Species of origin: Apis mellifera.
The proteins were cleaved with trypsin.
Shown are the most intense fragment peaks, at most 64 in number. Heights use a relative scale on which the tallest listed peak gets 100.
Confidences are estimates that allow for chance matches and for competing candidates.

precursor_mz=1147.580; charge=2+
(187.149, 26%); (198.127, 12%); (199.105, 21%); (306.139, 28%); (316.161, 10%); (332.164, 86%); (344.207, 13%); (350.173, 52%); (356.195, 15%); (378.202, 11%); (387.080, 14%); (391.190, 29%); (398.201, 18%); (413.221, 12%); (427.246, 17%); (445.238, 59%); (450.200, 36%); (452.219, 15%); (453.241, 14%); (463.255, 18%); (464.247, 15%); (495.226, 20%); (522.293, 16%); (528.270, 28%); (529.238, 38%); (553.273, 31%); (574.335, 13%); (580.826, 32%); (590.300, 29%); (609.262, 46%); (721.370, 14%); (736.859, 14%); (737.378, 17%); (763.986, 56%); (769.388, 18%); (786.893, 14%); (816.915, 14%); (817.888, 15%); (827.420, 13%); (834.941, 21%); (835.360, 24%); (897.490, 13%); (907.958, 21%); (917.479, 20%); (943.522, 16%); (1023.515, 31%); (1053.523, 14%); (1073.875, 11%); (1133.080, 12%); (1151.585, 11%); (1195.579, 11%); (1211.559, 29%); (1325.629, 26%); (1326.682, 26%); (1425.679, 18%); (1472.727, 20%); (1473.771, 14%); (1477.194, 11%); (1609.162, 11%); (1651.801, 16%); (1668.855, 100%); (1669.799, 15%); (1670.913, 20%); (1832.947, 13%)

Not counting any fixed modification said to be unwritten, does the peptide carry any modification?
No modifications to list.

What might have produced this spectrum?
TFTIYPVFNGTGVQQIHTDR - 0.99

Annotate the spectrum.
- y3, 391.190
- y4, 528.270
- y6, 769.388
- y9, 1053.523
- y12, 1325.629
- y13, 1472.727
- y13^2, 736.859
- y15, 1668.855
- y15^2, 834.941
- y18^2, 1023.515
- b3, 350.173
- b4, 463.255
- y15-NH3, 1651.801
- y16-NH3^2, 907.958
- b3-H2O, 332.164
- b4-H2O, 445.238
- VQQ internal, 356.195
- TIY internal, 378.202

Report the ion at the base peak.
That's y15 at m/z 1668.855, in other words the last 15 residues (PVFNGTGVQQIHTDR), charge 1+.

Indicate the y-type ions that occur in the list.
y3, y4, y6, y9, y12, y13, y15 and y18.

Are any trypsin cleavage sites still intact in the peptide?
No missed sites.

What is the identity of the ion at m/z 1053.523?
At m/z 1053.523 the ion is y9, which denotes the last 9 residues (GVQQIHTDR), charge 1+.